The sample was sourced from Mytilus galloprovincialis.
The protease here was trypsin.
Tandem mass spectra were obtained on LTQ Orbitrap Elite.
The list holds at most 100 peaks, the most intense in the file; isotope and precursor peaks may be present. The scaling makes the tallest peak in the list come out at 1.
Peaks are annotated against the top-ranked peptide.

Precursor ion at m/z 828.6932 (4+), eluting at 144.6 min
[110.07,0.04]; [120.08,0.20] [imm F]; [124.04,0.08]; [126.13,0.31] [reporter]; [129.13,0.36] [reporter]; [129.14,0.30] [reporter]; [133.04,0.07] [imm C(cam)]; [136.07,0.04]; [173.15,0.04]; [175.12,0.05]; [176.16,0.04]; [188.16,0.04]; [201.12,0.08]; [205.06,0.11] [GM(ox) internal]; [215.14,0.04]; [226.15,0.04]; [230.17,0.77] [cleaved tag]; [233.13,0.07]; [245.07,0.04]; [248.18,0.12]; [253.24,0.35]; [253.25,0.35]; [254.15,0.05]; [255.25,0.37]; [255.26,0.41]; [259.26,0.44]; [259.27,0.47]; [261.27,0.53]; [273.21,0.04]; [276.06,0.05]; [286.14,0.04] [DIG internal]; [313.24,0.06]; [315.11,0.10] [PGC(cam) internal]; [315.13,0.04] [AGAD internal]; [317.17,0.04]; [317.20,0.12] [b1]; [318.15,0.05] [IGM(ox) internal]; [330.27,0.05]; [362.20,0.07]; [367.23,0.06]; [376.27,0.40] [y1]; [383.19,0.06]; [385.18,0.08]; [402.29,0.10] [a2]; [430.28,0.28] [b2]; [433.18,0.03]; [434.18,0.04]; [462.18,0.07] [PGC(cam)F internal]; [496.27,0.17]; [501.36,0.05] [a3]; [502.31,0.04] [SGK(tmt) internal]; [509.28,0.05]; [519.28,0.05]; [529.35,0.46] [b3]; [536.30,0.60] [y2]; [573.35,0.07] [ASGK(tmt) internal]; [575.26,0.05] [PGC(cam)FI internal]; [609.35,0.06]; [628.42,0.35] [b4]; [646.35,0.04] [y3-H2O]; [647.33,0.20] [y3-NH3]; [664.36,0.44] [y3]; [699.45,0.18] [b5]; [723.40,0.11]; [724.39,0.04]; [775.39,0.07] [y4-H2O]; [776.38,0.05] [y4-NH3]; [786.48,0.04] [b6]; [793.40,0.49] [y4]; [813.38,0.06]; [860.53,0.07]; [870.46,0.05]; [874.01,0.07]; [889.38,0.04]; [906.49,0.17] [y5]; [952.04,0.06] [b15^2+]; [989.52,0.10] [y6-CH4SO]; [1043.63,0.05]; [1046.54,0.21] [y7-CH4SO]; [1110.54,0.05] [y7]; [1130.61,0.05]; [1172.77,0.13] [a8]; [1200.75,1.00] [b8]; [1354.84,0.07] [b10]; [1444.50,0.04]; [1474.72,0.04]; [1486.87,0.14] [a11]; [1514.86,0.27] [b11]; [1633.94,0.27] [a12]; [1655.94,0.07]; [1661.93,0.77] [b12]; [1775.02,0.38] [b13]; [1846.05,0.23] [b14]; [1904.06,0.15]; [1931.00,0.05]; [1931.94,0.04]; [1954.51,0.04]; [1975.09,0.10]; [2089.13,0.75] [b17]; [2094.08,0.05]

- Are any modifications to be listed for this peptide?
  Yes, the peptide carries a TMT 6/10/11-plex tag on the N-terminus, a TMT 6/10/11-plex tag on K8, carbamidomethylation on C11, oxidation on M20, carbamidomethylation on C24 and a TMT 6/10/11-plex tag on K25.

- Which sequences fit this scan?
  (tmt)-SIVVASGK(tmt)PGC(cam)FIAGADIGM(ox)LEQC(cam)K(tmt) (prob. 0.99)

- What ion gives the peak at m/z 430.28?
  The ion observed at m/z 430.28 is b2. It represents the first 2 residues (SI), charge 1+.

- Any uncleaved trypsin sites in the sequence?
  Zero missed sites.

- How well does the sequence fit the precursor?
  The calculated m/z equals 828.6997; accordingly, the error equals -7.8 ppm.